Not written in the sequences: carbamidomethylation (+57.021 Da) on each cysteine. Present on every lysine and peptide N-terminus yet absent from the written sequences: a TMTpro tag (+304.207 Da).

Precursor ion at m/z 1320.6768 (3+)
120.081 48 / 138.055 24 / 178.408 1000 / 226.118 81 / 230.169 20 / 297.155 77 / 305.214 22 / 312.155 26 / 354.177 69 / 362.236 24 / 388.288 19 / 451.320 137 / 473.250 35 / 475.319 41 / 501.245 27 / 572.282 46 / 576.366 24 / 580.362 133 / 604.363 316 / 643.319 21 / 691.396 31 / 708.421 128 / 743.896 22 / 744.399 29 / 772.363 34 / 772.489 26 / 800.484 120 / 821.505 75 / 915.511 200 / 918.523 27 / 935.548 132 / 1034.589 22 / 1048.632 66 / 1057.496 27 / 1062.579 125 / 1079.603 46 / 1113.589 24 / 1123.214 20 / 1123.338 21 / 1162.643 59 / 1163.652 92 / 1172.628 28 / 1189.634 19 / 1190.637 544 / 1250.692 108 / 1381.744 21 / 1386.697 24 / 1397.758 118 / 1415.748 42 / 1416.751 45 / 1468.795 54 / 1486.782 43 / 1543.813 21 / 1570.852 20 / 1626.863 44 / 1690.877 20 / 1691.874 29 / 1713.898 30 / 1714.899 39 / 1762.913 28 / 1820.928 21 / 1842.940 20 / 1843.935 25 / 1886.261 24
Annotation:
- 451.320: y1
- 580.362: y2
- 708.421: y3
- 821.505: y4
- 935.548: y5
- 1048.632: y6
- 1163.652: y7
- 1250.692: y8
- 1397.758: y9
- 1468.795: y10
- 1626.863: y12
- 1713.898: y13
- 1842.940: y14
- 362.236: b1
- 475.319: b2
- 604.363: b3
- 800.484: b5
- 915.511: b6
- 1062.579: b7
- 1190.637: b8
- 1415.748: b10
- 1486.782: b11
- 1543.813: b12
- 1690.877: b13
- 691.396: y3-NH3
- 918.523: y5-NH3
- 1172.628: b8-H2O
- 576.366: a3
- 772.489: a5
- 1034.589: a7
- 1162.643: a8
- 226.118: int QP
- 297.155: int PQA
- 312.155: int PVD
- 354.177: int QPQ
- 501.245: int FQPQ
- 572.282: int PQAGFA
- 120.081: imm. F
- 305.214: intact tag
- 1416.751: b10 iso1
- 1691.874: b13 iso1
- 1714.899: y13 iso1
- 1843.935: y14 iso1
Likeliest peptide: GLEPVDFQPQAGFAAEGVESGTAFSDINLQEK
Confidence: 0.99
Modifications: only the fixed ones
Precursor error: -0.0 ppm
Matched intensity: 69%
Measured neutral mass: 3959.009 Da
Residues the ladder does not order: P4-V5, P9-Q10, A14-V18, G21-T22

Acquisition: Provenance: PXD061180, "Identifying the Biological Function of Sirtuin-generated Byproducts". Origin (species): Homo sapiens. Experimental condition: strain: HCT116; material: cell lysate; extract: soluble fraction after 48-58 °C heat gradient; multiplexed treatments: water control, O-acetyl-ADP-ribose, ADP-ribose, nicotinamide, NAD, AMP (1 mM each). The enzyme used for digestion was trypsin. Instrument: Orbitrap Fusion Lumos (fragmentation by HCD).